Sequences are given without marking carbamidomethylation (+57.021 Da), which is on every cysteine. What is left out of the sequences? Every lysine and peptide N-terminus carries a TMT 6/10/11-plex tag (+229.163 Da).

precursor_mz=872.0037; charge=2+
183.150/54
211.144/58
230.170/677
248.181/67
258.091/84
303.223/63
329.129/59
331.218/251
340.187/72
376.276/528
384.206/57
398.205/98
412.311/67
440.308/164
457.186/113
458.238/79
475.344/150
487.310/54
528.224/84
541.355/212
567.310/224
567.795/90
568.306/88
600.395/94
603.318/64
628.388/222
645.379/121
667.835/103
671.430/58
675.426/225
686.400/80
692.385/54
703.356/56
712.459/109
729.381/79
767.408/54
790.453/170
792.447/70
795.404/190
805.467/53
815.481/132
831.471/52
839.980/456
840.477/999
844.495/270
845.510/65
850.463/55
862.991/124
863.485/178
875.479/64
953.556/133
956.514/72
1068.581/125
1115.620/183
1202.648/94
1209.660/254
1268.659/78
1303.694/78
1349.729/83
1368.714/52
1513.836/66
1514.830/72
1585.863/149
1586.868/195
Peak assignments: [(230.170, "cleaved tag"), (376.276, "y1"), (412.311, "a2"), (440.308, "b2"), (475.344, "y2"), (541.355, "b3"), (600.395, "a4"), (628.388, "b4"), (675.426, "y4"), (790.453, "y5"), (862.991, "precursor-H2O++"), (863.485, "precursor-NH3++"), (953.556, "b7"), (1068.581, "b8"), (1115.620, "y8"), (1202.648, "y9"), (1268.659, "b10"), (1303.694, "y10")]
Likeliest peptide: PLTSPLDDAEVK, near certain, 99%
Modified residues: only the fixed ones
Chemical formula: C72[13C]8H133N15[15N]2O25
Calculated monoisotopic mass: 1741.9868 Da
Precursor error: +3.5 ppm
Matched intensity: 38%
Bond coverage: 7 of 11
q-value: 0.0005
Protein: Vesicle-associated membrane protein-associated protein B (Vapb, Q9Z269)
Species: Rattus norvegicus
Measured neutral mass: 1741.993 Da
Stretches of unproven order: P1-L2, P5-D7, A9-E10

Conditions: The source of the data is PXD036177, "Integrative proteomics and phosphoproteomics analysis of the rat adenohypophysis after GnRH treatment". Source organism: Rattus norvegicus. Proteins were subjected to digestion with trypsin. These are HCD spectra acquired on Q Exactive HF.